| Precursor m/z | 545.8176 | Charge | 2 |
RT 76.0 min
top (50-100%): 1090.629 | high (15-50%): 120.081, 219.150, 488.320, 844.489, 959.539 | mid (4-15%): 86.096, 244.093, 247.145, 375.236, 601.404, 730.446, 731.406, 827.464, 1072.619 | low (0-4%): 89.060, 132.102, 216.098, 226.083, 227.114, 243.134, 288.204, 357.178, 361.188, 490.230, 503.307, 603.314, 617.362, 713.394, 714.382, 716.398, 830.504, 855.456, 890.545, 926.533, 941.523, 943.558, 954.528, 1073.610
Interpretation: FVNEIISRI - high
Modified residues: none | Molecular formula: C50H83N13O14 | Precursor mass error: +2.2 ppm | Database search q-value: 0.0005 | Order taken from the database: none
Explained peaks: 86.096: immonium L/I, 120.081: immonium F, 132.102: y1, 216.098: int. NE-CO, 219.150: a2, 226.083: int. NE-H2O, 243.134: int. EI, 244.093: int. NE, 247.145: b2, 288.204: y2, 357.178: int. NEI, 361.188: b3, 375.236: y3, 488.320: y4, 490.230: b4, 601.404: y5, 603.314: b5, 716.398: b6, 730.446: y6, 827.464: y7-NH3, 844.489: y7, 926.533: y8-NH3, 941.523: b8-H2O, 943.558: y8, 959.539: b8, 1090.629: parent

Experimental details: Sample origin: Homo sapiens. No digest: the peptides were measured without adding a protease. Recorded on Orbitrap Fusion.